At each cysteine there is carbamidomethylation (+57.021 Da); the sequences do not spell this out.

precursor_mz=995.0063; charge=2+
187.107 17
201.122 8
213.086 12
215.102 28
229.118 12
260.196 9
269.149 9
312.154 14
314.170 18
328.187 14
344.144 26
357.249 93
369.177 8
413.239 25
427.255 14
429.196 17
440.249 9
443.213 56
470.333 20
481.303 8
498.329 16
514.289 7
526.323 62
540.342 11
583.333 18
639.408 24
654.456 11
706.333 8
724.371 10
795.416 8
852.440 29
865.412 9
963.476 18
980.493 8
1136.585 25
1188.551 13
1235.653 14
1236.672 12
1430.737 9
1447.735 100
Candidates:
1. VDIDVPDVGVQGPDWHLK: 99%
Modified residues: none; Formula: C90H137N23O28; Calculated mass: 1988.0003 Da; Precursor error: -1.2 ppm; Explained intensity: 53%; Backbone bonds with an ion: 11 of 17; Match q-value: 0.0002; Measured neutral mass: 1987.998 Da; Order not shown by the fragments: V1-D2, P6-D7, G9-V10, P13-D14, W15-H16, L17-K18
Peak assignments: a2 = 187.107; DI-CO internal = 201.122; PD internal = 213.086; b2 = 215.102; DI internal = 229.118; y2 = 260.196; DVP internal = 312.154; b3 = 328.187; DID internal = 344.144; PDVG internal = 369.177; b4 = 443.213; y4 = 583.333; y13++ = 724.371; y6 = 795.416; y7 = 852.440; b16++ = 865.412; y8-NH3 = 963.476; y8 = 980.493; y10 = 1136.585; y11 = 1235.653; y13 = 1447.735

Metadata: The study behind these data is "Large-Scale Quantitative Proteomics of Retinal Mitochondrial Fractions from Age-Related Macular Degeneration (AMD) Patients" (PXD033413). The sample is from Homo sapiens. RPE pellets freeze/thawed, differential centrifugation to organelle-enriched fraction; surfactant cocktail extraction, precipitation, on-pellet tryptic digestion; nano-LC (65 cm C18, 180 min) Orbitrap Fusion Lumos DDA, HCD, 240k MS1 (IonStar label-free). Sample conditions: material: retinal pigment epithelium, organelle-enriched fraction; clinical group: no AMD (Minnesota Grading System stage 1). The protein sample was treated with trypsin for digestion. Spectra were acquired on Orbitrap Fusion Lumos.